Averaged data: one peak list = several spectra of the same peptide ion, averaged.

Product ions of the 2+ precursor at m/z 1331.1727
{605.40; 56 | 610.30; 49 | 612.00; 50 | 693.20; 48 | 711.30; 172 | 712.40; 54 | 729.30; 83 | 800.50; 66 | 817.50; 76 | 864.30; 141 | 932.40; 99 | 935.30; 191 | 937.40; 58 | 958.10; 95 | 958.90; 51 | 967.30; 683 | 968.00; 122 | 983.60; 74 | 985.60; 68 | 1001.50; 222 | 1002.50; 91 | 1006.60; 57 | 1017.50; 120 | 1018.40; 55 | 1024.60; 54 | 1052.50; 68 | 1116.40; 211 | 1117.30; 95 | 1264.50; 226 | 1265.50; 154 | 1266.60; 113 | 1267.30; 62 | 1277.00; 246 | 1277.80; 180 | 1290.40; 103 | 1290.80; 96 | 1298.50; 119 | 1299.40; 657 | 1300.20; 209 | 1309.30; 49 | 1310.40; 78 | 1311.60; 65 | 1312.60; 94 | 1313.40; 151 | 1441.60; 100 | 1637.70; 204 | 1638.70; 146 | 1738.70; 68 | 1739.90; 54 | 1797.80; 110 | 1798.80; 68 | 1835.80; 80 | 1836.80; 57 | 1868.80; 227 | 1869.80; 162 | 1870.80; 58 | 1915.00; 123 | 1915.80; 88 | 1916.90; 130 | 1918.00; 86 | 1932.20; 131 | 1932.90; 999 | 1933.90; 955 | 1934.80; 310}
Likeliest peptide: AGWTIVTPPTPVIPDDHPLWM(ox)SSK (confidence 90%)
PTMs: oxidation on M21; Calculated mass: 2660.3309 Da; Bond coverage: 10 of 23; Protein match: Glycine amidinotransferase, mitochondrial (Gatm, P50442); Location: 333-356; Organism: Rattus norvegicus; Order taken from the database: A1-G2, W3-V6, P11-V12, I13-D15, P18-K24
Ion assignments: 864.30 [y7] | 1001.50 [y8] | 1116.40 [y9] | 1441.60 [y12] | 1637.70 [y14] | 1738.70 [y15] | 1835.80 [y16] | 1932.90 [y17] | 967.30 [y17 2+] | 1017.50 [y18 2+] | 1267.30 [y22 2+] | 729.30 [b7] | 1024.60 [b10] | 1797.80 [b17] | 958.10 [y17-H2O 2+] | 610.30 [b6-H2O] | 711.30 [b7-H2O] | 1006.60 [b10-H2O] | 712.40 [b7-H2O 13C] | 1002.50 [y8 13C] | 1117.30 [y9 13C] | 1638.70 [y14 13C] | 1798.80 [b17 13C] | 1836.80 [y16 13C] | 1933.90 [y17 13C]

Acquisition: The sample was taken from Rattus norvegicus. Precursors were fragmented using CID. Fragment m/z values are accurate only to about 0.5.